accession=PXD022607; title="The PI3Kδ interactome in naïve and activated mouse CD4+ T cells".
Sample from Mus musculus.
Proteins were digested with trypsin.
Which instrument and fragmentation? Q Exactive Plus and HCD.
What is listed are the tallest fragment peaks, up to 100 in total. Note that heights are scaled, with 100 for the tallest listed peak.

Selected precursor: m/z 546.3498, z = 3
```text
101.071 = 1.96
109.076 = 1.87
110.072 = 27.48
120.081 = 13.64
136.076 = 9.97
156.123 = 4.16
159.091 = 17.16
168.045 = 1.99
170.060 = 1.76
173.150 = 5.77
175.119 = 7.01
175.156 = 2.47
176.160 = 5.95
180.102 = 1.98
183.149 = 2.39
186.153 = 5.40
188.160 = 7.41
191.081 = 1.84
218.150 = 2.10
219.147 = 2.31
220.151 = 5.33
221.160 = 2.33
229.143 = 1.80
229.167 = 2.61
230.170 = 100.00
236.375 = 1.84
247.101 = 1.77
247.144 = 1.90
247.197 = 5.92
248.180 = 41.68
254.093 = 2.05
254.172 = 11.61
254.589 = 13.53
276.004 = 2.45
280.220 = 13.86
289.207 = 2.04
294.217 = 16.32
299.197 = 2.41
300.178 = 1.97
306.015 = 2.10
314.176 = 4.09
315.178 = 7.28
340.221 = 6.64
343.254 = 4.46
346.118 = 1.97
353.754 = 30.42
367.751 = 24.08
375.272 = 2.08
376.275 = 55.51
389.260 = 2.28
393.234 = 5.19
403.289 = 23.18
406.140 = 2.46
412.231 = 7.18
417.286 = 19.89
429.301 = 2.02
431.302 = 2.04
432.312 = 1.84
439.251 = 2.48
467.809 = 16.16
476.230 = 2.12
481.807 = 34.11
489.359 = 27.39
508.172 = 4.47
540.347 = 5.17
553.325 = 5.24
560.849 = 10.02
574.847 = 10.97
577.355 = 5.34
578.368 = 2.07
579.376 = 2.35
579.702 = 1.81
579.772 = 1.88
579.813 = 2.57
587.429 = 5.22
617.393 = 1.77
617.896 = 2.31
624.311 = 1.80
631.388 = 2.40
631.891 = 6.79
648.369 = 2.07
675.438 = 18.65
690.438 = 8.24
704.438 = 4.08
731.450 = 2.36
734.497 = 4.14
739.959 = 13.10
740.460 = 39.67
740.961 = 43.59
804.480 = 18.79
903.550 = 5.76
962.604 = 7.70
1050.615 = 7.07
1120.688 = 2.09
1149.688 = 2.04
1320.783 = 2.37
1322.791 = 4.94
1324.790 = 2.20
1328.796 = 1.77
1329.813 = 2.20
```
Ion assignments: whole tag (230.17) | y1 (376.28) | b4++ (481.81) | y2 (489.36) | b2++ (367.75) | b3++ (417.29) | y4 (804.48) | y3 (675.44) | W immonium (159.09) | b1++ (294.22) | F immonium (120.08) | b5++ (574.85) | b4 (962.60) | y6 (1050.62) | y5 (903.55) | b1 (587.43) | prec-H2O+++ (540.35) | b2 (734.50) | b6++ (631.39)
Proposed peptides:
  (+229.16)-K(+229.16)FVEWLK(+229.16) (very strong, 99%)
Modifications: a TMT 6/10/11-plex tag on the N-terminus, a TMT 6/10/11-plex tag on K1 and a TMT 6/10/11-plex tag on K7
Formula: C72[13C]12H132N13[15N]3O16
Theoretical neutral mass: 1636.0321 Da
Precursor error: -2.8 ppm
Share of listed intensity explained: 43%
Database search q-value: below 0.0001
Species: Mus musculus